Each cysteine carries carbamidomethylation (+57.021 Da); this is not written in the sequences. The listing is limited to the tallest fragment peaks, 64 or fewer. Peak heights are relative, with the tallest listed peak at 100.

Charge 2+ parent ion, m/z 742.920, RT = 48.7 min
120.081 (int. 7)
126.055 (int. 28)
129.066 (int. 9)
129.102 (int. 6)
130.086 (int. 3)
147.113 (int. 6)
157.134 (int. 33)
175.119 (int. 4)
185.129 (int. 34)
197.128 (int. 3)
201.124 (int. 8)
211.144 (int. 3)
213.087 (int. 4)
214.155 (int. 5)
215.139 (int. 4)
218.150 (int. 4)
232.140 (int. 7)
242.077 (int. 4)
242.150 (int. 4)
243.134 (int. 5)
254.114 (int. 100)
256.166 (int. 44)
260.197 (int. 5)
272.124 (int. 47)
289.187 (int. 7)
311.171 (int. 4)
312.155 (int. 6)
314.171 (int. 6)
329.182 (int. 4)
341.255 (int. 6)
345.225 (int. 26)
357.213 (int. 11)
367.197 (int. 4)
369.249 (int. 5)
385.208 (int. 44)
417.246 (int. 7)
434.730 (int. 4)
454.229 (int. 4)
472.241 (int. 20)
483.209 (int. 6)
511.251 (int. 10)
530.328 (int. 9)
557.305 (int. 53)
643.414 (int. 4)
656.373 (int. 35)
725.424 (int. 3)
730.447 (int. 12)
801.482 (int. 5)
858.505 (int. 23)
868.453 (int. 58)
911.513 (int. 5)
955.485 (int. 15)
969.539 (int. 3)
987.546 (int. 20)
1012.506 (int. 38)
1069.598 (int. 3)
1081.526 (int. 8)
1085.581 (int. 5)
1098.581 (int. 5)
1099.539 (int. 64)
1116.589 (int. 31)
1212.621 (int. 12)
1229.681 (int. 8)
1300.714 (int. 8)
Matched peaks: y1-H2O 129.10, y1-NH3 130.09, y1 147.11, a2 157.13, b2 185.13, y2-NH3 201.12, y2 218.15, b3 256.17, y3 289.19, int(AIE) 314.17, int(GASI) 329.18, a4 341.26, y7-NH3++ 357.21, b4 369.25, y4 417.25, y5 530.33, y6 643.41, y7 730.45, y8 801.48, y9 858.51, y10-H2O 969.54, y10 987.55, y11-H2O 1098.58, y11 1116.59, y12 1229.68, y13 1300.71
Best candidate: AIAIEEGASILQAAK (0.99)
Elemental formula: C65H113N17O22
Calculated mass: 1483.8246 Da
Bonds covered: 13 of 14
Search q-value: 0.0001
Protein: Hydrogenase subunit (hoxU, P74022)
Neutral mass: 1483.825 Da

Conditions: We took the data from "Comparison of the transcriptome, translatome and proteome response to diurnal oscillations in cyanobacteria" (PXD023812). Sample: Synechocystis sp. PCC 6803 substr. GT-I. Sample conditions: strain: PCC 6803 substrain GT-I; material: cells; medium: BG-11; setting: turbidostat photobioreactor, artificial day-night light regime, 7% CO2. Digestion protease: trypsin. Precursors were fragmented using HCD; instrument: Q Exactive HF.